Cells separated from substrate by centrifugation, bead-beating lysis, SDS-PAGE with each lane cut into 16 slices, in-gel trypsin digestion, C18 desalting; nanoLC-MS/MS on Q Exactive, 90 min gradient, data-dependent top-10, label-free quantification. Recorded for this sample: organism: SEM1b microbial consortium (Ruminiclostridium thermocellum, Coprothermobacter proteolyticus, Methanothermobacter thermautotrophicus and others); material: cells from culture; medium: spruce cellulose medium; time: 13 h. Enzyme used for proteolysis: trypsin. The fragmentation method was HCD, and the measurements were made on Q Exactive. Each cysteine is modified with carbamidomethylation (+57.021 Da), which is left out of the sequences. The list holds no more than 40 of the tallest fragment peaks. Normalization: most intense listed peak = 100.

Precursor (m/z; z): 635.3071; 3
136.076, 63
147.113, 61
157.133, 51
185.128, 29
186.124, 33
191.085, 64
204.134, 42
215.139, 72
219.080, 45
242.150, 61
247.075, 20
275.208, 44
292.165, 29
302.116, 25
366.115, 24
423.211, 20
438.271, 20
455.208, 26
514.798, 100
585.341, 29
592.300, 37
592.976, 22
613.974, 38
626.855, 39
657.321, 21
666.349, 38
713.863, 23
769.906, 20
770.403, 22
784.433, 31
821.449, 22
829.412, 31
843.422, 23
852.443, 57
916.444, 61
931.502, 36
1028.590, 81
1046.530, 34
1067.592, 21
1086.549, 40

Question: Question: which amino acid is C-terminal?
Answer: Lysine [K].

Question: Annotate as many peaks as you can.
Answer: 147.11 -> y1+ +K, 275.21 -> y2+ +K, 438.27 -> y3+ +Y, 585.34 -> y4+ +F, 784.43 -> y6+ +AQ, 931.50 -> y7+ +F, 1046.53 -> y8+ +D, 592.30 -> y9++ +H, 769.91 -> y12++ +LLE, 843.42 -> y13++ +M(ox), 219.08 -> b2+ +M(ox)A, 366.12 -> b3+ +M(ox), 302.12 -> b3-CH4SO+, 191.09 -> a2+, 613.97 -> precursor-CH4SO+++, 136.08 -> Imm-Y, 770.40 -> y12++ 13C

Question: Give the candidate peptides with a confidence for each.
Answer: M(ox)AM(ox)LLEHDFAQFYKK
Probability: 0.99

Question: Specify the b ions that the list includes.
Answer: b2 and b3.

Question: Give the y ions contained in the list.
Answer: y1, y2, y3, y4, y6, y7, y8, y9, y12 and y13.

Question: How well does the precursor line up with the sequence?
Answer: The theoretical value, m/z 635.3076, yields a relative error of -0.7 ppm.